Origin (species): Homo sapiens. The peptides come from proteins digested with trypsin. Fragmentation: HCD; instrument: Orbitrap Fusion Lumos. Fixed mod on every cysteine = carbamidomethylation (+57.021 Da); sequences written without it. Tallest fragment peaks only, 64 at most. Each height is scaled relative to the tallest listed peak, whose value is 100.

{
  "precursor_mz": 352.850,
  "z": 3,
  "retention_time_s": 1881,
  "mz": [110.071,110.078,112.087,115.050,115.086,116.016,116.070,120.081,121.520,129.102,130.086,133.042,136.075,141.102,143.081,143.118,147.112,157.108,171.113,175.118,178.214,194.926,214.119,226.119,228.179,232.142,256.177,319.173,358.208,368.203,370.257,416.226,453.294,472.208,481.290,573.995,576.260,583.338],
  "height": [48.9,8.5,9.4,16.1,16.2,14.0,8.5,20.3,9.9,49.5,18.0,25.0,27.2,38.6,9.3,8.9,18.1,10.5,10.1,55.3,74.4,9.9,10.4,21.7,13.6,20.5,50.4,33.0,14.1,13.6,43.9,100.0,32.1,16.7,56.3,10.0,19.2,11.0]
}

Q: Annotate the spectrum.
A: y1 +R (175.118), y2 +G (232.142), y3 +S (319.173), y4 +P (416.226), y5 +C (576.260), b2 +RV (256.177), b4 +PQ (481.290), y1-H2O (157.108), b2-NH3^2 (120.081), a2 (228.179), a4 (453.294), Imm-R-NH3 (112.087), Imm-C(cam) (133.042)

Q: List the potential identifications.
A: RVPQCPSGR
ID confidence: 0.99
Could also be: none

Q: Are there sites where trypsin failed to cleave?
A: No cut occurred after R1, so the count is 1.